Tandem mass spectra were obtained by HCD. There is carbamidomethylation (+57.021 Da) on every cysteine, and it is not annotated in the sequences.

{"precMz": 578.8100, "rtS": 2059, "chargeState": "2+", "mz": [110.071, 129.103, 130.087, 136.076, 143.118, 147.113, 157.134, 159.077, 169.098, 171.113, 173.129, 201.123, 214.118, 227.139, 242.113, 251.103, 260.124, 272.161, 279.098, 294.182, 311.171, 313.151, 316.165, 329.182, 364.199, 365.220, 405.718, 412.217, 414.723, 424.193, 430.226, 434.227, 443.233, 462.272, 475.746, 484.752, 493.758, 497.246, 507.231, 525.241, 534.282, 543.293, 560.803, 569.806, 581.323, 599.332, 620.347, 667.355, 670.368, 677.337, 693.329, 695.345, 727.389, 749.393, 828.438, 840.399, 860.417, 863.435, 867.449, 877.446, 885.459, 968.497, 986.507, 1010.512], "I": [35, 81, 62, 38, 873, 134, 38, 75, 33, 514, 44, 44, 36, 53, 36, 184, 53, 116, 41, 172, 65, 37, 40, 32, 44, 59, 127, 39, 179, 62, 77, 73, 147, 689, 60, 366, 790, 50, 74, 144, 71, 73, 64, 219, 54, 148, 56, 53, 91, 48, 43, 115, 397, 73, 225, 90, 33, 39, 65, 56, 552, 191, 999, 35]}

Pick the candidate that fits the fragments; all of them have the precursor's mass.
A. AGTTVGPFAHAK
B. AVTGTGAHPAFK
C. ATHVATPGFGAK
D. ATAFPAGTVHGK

AVTGTGAHPAFK, candidate B. Matched ions (b and y): 7 for A, 22 for B, 3 for C and 3 for D.

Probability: 0.99
Assigned peaks: Imm-H 110.071, y1-H2O 129.103, y1-NH3 130.087, a2 143.118, y1 147.113, TG internal 159.077, PA internal 169.098, b2 171.113, VT-CO internal 173.129, VT internal 201.123, TGT-H2O internal 242.113, TGT internal 260.124, b3 272.161, y2 294.182, b4-H2O 311.171, PAF internal 316.165, b4 329.182, y7^2 364.199, y3 365.220, y8-H2O^2 405.718, b5-H2O 412.217, y8^2 414.723, b5 430.226, y9-H2O^2 434.227, y9^2 443.233, y4 462.272, y10-H2O^2 484.752, y10^2 493.758, y11-H2O^2 534.282, y11^2 543.293, precursor-H2O^2 569.806, y5 599.332, a8 667.355, y6 670.368, b8-H2O 677.337, b8 695.345, y7 727.389, y8 828.438, b10 863.435, y9-H2O 867.449, y9 885.459, y10-H2O 968.497, y10 986.507, b11 1010.512